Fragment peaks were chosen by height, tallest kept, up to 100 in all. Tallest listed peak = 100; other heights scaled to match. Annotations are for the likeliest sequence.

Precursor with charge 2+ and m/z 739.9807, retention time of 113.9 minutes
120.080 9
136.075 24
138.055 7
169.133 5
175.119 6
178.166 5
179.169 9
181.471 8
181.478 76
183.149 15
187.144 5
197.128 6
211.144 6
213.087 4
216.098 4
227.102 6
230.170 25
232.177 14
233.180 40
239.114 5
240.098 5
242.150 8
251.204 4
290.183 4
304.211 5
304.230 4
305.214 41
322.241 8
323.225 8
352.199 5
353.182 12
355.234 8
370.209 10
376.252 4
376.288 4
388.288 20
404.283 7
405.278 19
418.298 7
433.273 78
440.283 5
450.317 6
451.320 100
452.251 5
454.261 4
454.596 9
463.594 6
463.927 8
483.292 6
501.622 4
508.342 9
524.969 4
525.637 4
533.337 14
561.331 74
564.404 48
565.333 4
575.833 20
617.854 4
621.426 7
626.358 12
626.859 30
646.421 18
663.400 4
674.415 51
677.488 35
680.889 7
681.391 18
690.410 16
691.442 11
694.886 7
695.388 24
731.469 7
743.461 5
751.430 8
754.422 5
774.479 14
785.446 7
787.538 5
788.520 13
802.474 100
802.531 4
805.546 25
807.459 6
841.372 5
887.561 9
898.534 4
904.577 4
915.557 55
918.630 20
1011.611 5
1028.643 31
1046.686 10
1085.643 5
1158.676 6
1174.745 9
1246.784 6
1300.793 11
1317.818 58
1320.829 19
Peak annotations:
y1 +K(tmtpro): 451.32
y2 +L: 564.40
y3 +L: 677.49
y4 +Q: 805.55
y5 +L: 918.63
y6 +Q: 1046.69
b1 +(tmtpro)-Q: 433.27
b2 +Q: 561.33
b3 +L: 674.42
b4 +Q: 802.47
b5 +L: 915.56
b6 +L: 1028.64
y4-H2O: 787.54
y4-NH3: 788.52
b4-NH3: 785.45
b5-NH3: 898.53
b6-NH3: 1011.61
a1: 405.28
a2: 533.34
a3: 646.42
a4: 774.48
a5: 887.56
precursor-NH3++: 731.47
internal-QL: 242.15
internal-LQL: 355.23
internal-QLQ: 370.21
internal-QLQL: 483.29
intact tag: 305.21
Peptide: (tmtpro)-QQLQLLK(tmtpro) (99%)
Error: -0.6 ppm
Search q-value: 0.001

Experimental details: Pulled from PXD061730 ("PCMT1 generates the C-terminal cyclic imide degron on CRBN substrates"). The study's record names Homo sapiens and Mus musculus. Urea lysis, reduction and alkylation, methanol-chloroform precipitation, Lys-C/trypsin digestion, TMTpro 16-plex labelling, high-pH reverse-phase fractionation into 20 pooled fractions, LC-MS/MS on an Orbitrap Eclipse. The sample: run type: fraction series; material: hippocampus; tmt channels: wild type and Crbn knockout mice (4 each); fraction: 4. The digestion used trypsin. The measurements used Orbitrap Eclipse as the mass spectrometer and HCD for fragmentation.